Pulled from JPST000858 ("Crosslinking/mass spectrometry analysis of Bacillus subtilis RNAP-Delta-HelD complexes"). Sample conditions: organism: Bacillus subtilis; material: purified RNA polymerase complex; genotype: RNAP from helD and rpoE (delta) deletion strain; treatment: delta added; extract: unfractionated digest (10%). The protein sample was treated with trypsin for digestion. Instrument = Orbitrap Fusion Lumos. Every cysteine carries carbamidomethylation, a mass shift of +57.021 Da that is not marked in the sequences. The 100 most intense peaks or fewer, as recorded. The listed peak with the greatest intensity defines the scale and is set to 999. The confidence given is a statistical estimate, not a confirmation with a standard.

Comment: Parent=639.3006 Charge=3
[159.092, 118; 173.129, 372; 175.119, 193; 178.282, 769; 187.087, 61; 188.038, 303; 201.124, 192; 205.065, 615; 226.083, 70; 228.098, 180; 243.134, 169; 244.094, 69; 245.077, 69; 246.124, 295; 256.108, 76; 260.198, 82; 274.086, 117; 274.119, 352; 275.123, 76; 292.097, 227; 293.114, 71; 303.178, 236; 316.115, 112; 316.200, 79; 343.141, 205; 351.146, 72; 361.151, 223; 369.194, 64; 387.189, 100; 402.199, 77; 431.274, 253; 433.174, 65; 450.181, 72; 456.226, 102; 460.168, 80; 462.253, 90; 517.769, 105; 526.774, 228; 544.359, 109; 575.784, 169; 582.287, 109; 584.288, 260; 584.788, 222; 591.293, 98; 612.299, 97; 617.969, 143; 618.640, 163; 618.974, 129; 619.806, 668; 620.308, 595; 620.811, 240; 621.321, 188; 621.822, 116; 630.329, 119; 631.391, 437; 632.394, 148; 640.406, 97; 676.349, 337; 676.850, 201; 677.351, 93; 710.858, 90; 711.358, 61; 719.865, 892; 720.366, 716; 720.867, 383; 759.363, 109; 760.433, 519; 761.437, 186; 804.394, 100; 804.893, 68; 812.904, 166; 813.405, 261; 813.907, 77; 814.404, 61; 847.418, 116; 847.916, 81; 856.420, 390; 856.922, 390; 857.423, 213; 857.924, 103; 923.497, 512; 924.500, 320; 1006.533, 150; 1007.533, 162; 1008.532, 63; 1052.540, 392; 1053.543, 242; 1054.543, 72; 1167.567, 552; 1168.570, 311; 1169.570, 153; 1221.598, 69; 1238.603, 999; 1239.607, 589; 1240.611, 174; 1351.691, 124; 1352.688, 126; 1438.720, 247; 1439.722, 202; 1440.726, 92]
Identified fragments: 175.119 is y1; 303.178 is y2; 431.274 is y3; 544.359 is y4; 631.391 is y5; 316.200 is y5++; 760.433 is y6; 923.497 is y7; 462.253 is y7++; 1052.540 is y8; 526.774 is y8++; 1167.567 is y9; 584.288 is y9++; 1238.603 is y10; 619.806 is y10++; 1351.691 is y11; 676.349 is y11++; 1438.720 is y12; 719.865 is y12++; 812.904 is y13++; 856.420 is y14++; 205.065 is b2; 292.097 is b3; 517.769 is y8-H2O++; 710.858 is y12-H2O++; 804.394 is y13-NH3++; 847.418 is y14-H2O++; 228.098 is b3-CH4SO; 274.086 is b3-H2O; 460.168 is b4-H2O; 617.969 is precursor-CH4SO+++; 173.129 is int(SI-CO); 201.124 is int(SI); 245.077 is int(DE); 246.124 is int(SW-CO); 256.108 is int(SW-H2O); 274.119 is int(SW); 293.114 is int(EY); 316.115 is int(ADE); 343.141 is int(SWS-H2O); 361.151 is int(SWS); 387.189 is int(SIAD); 159.092 is W immonium; 275.123 is int(SW) M+1; 584.788 is y9++ M+1; 620.308 is y10++ M+1; 620.811 is y10++ M+2; 632.394 is y5 M+1; 676.850 is y11++ M+1; 677.351 is y11++ M+2; 711.358 is y12-H2O++ M+1; 720.366 is y12++ M+1; 720.867 is y12++ M+2; 761.437 is y6 M+1; 804.893 is y13-NH3++ M+1; 813.405 is y13++ M+1; 813.907 is y13++ M+2; 814.404 is y13++ M+3; 847.916 is y14-H2O++ M+1; 856.922 is y14++ M+1; 857.423 is y14++ M+2; 857.924 is y14++ M+3; 924.500 is y7 M+1; 1053.543 is y8 M+1; 1054.543 is y8 M+2; 1168.570 is y9 M+1; 1169.570 is y9 M+2; 1239.607 is y10 M+1; 1240.611 is y10 M+2; 1352.688 is y11 M+1; 1439.722 is y12 M+1; 1440.726 is y12 M+2
Assignment: GM(+15.99)SWSIADEYESLKQR (high)
Elemental formula: C82H126N22O29S | Theoretical neutral mass: 1914.8782 Da | Precursor error: +0.9 ppm | Bond coverage: 14 of 15 | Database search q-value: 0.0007 | Observed mass: 1914.880 Da | Order not shown by the fragments: G1-M2